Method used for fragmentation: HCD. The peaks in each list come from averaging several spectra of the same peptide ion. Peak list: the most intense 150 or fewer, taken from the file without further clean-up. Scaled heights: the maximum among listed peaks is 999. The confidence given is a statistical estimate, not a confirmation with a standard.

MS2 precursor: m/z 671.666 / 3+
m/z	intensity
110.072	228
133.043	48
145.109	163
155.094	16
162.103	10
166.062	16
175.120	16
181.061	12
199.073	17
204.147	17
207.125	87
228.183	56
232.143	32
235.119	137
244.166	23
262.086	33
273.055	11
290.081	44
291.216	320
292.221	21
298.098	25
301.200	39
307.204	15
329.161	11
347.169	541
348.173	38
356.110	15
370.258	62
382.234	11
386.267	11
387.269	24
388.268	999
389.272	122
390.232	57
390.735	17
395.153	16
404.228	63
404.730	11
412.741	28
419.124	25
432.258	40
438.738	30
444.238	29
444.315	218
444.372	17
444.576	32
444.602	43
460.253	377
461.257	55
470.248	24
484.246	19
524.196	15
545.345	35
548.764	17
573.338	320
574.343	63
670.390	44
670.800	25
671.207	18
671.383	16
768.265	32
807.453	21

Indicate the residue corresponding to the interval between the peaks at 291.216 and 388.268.
Between the peaks lies a gap of 97.052, matching proline (P), for which the residue mass is 97.053.

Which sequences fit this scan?
(+144.10)-SDILPHC(+57.02)EEDAVDPK(+144.10) (0.99)

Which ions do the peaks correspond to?
291.22 -> y1 +K(+144.10), 388.27 -> y2 +P, 232.14 -> b1 +(+144.10)-S, 347.17 -> b2 +D, 460.25 -> b3 +I, 573.34 -> b4 +L, 807.45 -> b6 +PH, 404.23 -> b6^2, 484.25 -> b7^2 +C(+57.02), 548.76 -> b8^2 +E, 370.26 -> y2-H2O, 329.16 -> b2-H2O, 204.15 -> a1, 432.26 -> a3, 545.35 -> a4, 207.13 -> PH-CO internal, 235.12 -> PH internal, 262.09 -> C(+57.02)E-CO internal, 290.08 -> C(+57.02)E internal, 298.10 -> HC(+57.02) internal, 395.15 -> PHC(+57.02) internal, 419.12 -> C(+57.02)EE internal, 524.20 -> PHC(+57.02)E internal, 768.27 -> PHC(+57.02)EED internal, 110.07 -> imm. H, 133.04 -> imm. C(cam), 145.11 -> tag ion, 292.22 -> y1 13C, 348.17 -> b2 13C, 389.27 -> y2 13C, 404.73 -> b6^2 13C, 461.26 -> b3 13C, 574.34 -> b4 13C

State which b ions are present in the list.
b1, b2, b3, b4, b6, b7 and b8.